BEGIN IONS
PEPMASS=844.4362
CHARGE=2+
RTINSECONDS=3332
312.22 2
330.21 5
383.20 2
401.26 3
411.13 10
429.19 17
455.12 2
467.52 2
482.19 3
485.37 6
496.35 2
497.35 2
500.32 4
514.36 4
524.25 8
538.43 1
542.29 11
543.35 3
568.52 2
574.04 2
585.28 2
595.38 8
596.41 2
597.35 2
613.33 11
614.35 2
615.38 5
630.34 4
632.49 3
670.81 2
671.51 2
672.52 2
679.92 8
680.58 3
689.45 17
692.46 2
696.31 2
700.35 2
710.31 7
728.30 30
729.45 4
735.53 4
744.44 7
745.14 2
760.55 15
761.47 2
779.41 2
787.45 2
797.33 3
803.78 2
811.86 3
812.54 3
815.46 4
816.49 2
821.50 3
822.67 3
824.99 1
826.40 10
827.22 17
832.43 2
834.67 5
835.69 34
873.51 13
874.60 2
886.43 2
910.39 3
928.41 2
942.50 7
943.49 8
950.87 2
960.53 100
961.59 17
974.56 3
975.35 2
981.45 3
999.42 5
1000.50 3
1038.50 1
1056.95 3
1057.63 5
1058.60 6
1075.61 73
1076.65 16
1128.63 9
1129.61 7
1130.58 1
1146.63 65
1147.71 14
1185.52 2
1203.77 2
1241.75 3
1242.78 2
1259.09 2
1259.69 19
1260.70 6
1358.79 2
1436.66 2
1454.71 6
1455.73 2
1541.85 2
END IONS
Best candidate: SLEVIAN(deam)SLAGFNHSK
ID confidence: near certain, 99%
Modified residues: deamidation on N7
Elemental formula: C74H118N20O25
Calculated mass: 1686.8577 Da
Mass error: +0.1 ppm
Intensity explained: 83%
Backbone bonds with an ion: 13 of 15
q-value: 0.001
Measured neutral mass: 1686.858 Da
Order not fixed by the main ion series: S1-L2, N13-H14
Fragment ions:
485.37 → y4
632.49 → y5
689.45 → y6
760.55 → y7
873.51 → y8
960.53 → y9
1075.61 → y10
1146.63 → y11
574.04 → y11++
1259.69 → y12
630.34 → y12++
1358.79 → y13
679.92 → y13++
744.44 → y14++
330.21 → b3
429.19 → b4
542.29 → b5
613.33 → b6
728.30 → b7
815.46 → b8
928.41 → b9
999.42 → b10
1454.71 → b14
1541.85 → b15
615.38 → y5-NH3
942.50 → y9-H2O
943.49 → y9-NH3
1057.63 → y10-H2O
1058.60 → y10-NH3
1128.63 → y11-H2O
1241.75 → y12-H2O
411.13 → b4-H2O
524.25 → b5-H2O
595.38 → b6-H2O
710.31 → b7-H2O
797.33 → b8-H2O
910.39 → b9-H2O
981.45 → b10-H2O
1185.52 → b12-H2O
401.26 → a4
514.36 → a5
700.35 → a7
835.69 → p-H2O++
543.35 → b5 isotope
596.41 → b6-H2O isotope
729.45 → b7 isotope
761.47 → y7 isotope
816.49 → b8 isotope
874.60 → y8 isotope
961.59 → y9 isotope
1000.50 → b10 isotope
1076.65 → y10 isotope
1147.71 → y11 isotope
1260.70 → y12 isotope
1455.73 → b14 isotope

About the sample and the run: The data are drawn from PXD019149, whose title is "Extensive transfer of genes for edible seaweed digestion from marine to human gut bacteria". Species of origin: Bacteroides thetaiotaomicron. Recorded for this sample: strain: 3731. The proteins underwent trypsin digestion. The measurements used LTQ Orbitrap Classic as the mass spectrometer and CID for fragmentation. Expect fragment mass errors of up to 0.5 m/z.